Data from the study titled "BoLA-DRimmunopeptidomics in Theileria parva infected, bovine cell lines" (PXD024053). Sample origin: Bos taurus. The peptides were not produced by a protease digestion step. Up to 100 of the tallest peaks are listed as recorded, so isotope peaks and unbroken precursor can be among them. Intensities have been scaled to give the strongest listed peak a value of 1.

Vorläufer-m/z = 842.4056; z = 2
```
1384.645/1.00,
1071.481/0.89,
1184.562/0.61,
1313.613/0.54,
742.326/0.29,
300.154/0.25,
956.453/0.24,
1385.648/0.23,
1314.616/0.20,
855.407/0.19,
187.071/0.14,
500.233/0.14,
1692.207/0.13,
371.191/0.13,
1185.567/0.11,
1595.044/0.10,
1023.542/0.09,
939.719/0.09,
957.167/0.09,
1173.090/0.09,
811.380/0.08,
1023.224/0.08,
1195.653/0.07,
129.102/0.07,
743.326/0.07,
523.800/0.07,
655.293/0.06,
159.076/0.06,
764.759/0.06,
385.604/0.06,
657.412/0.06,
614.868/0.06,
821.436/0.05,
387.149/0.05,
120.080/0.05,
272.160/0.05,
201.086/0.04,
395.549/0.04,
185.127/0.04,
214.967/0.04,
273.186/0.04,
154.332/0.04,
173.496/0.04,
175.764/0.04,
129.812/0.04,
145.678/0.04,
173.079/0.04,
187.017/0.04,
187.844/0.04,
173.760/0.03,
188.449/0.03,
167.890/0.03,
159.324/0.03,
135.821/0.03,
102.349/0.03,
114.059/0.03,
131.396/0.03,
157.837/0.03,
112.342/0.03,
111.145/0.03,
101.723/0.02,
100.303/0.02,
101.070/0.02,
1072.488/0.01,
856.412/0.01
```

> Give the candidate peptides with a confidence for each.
{"DAIAELDTLSEESYK": 0.99}

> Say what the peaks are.
y1-H2O 129.102, a2 159.076, int(AI) 185.127, b2 187.071, int(AE) 201.086, a3 272.160, b3 300.154, b4 371.191, b5 500.233, y5 655.293, y6 742.326, y6 isotope 743.326, b8-H2O 811.380, y7 855.407, y7 isotope 856.412, y8 956.453, y9 1071.481, y9 isotope 1072.488, y10 1184.562, y10 isotope 1185.567, y11 1313.613, y11 isotope 1314.616, y12 1384.645, y12 isotope 1385.648

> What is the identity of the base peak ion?
At m/z 1384.645: y12, corresponding to the last 12 residues (AELDTLSEESYK), charge 1+.

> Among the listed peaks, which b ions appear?
b2, b3, b4 and b5.

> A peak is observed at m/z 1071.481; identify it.
The identity of the m/z 1071.481 peak is y9: the last 9 residues (DTLSEESYK), charge 1+.